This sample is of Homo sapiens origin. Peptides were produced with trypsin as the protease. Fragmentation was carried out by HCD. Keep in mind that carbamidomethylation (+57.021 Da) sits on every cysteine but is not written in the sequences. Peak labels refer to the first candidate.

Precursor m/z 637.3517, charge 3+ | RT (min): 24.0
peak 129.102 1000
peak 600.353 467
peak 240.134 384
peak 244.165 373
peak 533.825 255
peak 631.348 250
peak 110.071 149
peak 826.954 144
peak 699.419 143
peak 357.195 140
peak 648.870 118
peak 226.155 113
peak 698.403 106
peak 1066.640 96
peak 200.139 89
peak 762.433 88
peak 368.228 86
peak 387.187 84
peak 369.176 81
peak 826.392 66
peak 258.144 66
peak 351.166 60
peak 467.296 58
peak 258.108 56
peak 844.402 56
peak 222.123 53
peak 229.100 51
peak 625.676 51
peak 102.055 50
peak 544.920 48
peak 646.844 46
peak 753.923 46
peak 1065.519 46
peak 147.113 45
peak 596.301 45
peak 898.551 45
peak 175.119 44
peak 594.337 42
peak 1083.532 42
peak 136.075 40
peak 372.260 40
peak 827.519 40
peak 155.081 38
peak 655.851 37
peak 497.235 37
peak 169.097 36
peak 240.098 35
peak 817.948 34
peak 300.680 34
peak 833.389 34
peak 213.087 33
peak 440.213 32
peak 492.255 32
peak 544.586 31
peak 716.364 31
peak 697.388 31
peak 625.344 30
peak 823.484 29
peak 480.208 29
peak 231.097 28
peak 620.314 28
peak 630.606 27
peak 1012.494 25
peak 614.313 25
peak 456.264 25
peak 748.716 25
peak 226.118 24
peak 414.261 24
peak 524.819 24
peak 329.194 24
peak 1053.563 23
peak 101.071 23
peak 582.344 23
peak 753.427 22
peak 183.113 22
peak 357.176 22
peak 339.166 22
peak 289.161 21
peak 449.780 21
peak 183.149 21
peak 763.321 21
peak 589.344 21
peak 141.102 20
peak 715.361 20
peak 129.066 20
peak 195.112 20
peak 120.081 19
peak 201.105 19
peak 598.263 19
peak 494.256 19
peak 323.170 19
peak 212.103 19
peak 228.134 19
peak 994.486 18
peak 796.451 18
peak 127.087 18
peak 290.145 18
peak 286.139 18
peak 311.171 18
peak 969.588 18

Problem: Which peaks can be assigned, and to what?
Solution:
Imm-Q: 101.071
a1+: 102.055
y1-H2O+: 129.102
int(PA-CO): 141.102
y1+: 147.113
int(PA): 169.097
int(AK): 200.139
int(PM-CO): 201.105
int(TE-H2O): 213.087
y2-H2O+: 226.155
int(QV): 228.134
int(PM): 229.100
int(TE): 231.097
int(EQ-H2O): 240.098
b2-H2O+: 240.134
y2+: 244.165
int(EQ): 258.108
b2+: 258.144
y5++: 300.680
int(EQV-H2O): 339.166
int(EQV): 357.176
int(PMK): 357.195
int(PAAK): 368.228
b3-H2O+: 369.176
y3+: 372.260
b3+: 387.187
y7++: 414.261
y8++: 449.780
int(KVPM): 456.264
int(PAAKV): 467.296
b4-H2O+: 497.235
y10++: 533.825
y11-H2O++: 589.344
y16+++: 594.337
b5-H2O+: 596.301
y5+: 600.353
b5+: 614.313
parent-H2O+++: 631.348
b12-H2O++: 646.844
y12++: 648.870
b12++: 655.851
y13++: 698.403
y6+: 699.419
b6+: 715.361
y14-H2O++: 753.427
y14-NH3++: 753.923
y14++: 762.433
y15-H2O++: 817.948
b7-H2O+: 826.392
y15++: 826.954
y7+: 827.519
b7+: 844.402
y8+: 898.551
y9+: 969.588
b9-H2O+: 994.486
b9+: 1012.494
b10-H2O+: 1065.519
y10+: 1066.640
b10+: 1083.532

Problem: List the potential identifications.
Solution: EKEQVTEPAAKVPMKPK, almost certain, 99%